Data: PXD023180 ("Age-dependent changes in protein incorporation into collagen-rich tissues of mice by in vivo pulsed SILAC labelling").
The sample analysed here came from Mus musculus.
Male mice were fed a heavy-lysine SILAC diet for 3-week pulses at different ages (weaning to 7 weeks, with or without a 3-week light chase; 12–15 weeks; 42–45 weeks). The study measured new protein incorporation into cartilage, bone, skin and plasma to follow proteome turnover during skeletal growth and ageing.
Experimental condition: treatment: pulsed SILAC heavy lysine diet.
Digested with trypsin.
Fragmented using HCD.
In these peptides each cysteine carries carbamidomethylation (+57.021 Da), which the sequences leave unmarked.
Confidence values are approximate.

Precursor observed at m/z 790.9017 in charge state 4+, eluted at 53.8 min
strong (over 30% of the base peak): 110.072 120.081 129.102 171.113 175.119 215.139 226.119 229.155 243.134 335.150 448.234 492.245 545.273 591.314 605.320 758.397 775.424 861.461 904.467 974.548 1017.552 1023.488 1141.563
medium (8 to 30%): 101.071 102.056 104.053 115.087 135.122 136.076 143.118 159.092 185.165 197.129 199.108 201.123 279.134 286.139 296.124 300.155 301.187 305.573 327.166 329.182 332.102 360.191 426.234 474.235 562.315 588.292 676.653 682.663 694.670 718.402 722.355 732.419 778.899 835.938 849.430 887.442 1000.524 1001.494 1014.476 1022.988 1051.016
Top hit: TPGAMEHELVLHQLRCN[Deamidated]GVLEGIRICR picked at isotope +1
ID confidence: 0.75
Explained peaks:
mz,ion
175.12,y1
335.15,y2
448.23,y3
199.11,b2
327.17,b4
722.36,b13(2+)
778.90,b14(2+)
1022.99,b18(2+)
1014.48,b18-NH3(2+)
171.11,a2
101.07,immonium Q
102.06,immonium E
104.05,immonium M
110.07,immonium H
1023.49,b18(2+)+i